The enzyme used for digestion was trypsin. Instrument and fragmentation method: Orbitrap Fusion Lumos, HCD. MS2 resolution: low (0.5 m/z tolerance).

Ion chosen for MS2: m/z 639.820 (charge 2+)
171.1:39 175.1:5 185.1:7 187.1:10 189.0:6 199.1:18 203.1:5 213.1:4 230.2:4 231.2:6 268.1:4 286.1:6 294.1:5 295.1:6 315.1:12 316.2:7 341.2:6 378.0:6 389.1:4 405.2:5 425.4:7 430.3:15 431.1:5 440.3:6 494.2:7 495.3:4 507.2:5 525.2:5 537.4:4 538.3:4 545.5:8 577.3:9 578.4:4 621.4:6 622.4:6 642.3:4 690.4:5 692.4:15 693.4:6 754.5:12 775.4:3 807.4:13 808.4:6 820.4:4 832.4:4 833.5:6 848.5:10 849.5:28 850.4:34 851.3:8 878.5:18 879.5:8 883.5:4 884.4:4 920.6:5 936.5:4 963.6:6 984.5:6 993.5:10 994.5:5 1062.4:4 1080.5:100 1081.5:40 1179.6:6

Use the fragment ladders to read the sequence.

A neutral mass of 1277.625 Da follows from the precursor at m/z 639.820 with charge 2+.

y ions in order from the C-terminus, measured from water plus a proton (19.018):
y1 175.1: +156.1 = R
y 430.3: +255.2 = a gap (could be R + V, in either order)
y 545.5: +115.2 = D
y 692.4: +146.9 = F
y 807.4: +115.0 = D
y 878.5: +71.1 = A
y 993.5: +115.0 = D
y 1080.5: +87.0 = S
y 1179.6: +99.1 = V
Delta (MH+ - last y): 99.0 = V

b ladder as read from the N-terminus, with a proton (1.007) as the base:
b2 199.1: +198.1 = a gap (could be P + T, or V + V, in either order)
b3 286.1: +87.0 = S
b 849.5: +563.4 = a gap, left open
b 920.6: +71.1 = A
From the last b ion up to MH+ less water: 340.0 = a gap, left open

Across the two ladders, b 920.6 to the complement of y 175.1: 183.9 = a gap (could be A + L/I, or P + S, in either order)

Sequence with mass gaps: VVSDADFDA[183.9 Da]R.

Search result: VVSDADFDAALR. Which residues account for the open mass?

183.9 = AL (calculated 184.121)
Whole peptide: calculated 1277.625 Da, measured 1277.625.

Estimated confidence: confident, 99%
Peak assignments:
a2 171.1
y1 175.1
b2 199.1
b3 286.1
y4 430.3
y5 545.5
y6 692.4
y6 iso1 693.4
y7 807.4
y7 iso1 808.4
b8 849.5
y8 878.5
y8 iso1 879.5
b9 920.6
y9 993.5
y9 iso1 994.5
y10 1080.5
y10 iso1 1081.5
y11 1179.6